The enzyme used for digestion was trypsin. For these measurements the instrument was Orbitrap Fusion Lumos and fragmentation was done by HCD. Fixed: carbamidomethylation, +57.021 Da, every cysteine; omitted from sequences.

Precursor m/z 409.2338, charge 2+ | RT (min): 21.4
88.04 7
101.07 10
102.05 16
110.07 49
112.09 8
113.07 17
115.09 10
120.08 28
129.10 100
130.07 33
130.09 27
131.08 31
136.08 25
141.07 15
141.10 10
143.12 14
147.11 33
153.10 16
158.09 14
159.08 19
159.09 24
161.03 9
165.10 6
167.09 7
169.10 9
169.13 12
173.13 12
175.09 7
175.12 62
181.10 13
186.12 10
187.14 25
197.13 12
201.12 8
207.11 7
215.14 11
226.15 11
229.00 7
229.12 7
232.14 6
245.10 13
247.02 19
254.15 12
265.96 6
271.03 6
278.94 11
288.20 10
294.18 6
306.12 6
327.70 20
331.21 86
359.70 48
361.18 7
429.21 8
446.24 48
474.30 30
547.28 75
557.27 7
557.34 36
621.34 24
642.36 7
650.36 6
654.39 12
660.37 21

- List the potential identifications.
  VPM(ox)SVIR (99%)

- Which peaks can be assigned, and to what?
  112.09 [immonium R-NH3], 158.09 [y1-NH3], 169.13 [a2], 175.12 [y1], 197.13 [b2], 288.20 [y2], 327.70 [y6-CH4SO++], 359.70 [y6++], 474.30 [y4], 557.34 [y5-CH4SO], 621.34 [y5], 654.39 [y6-CH4SO]

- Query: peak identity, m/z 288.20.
  Identity of m/z 288.20: y2 - the last 2 residues (IR), charge 1+.

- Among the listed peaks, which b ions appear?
  b2.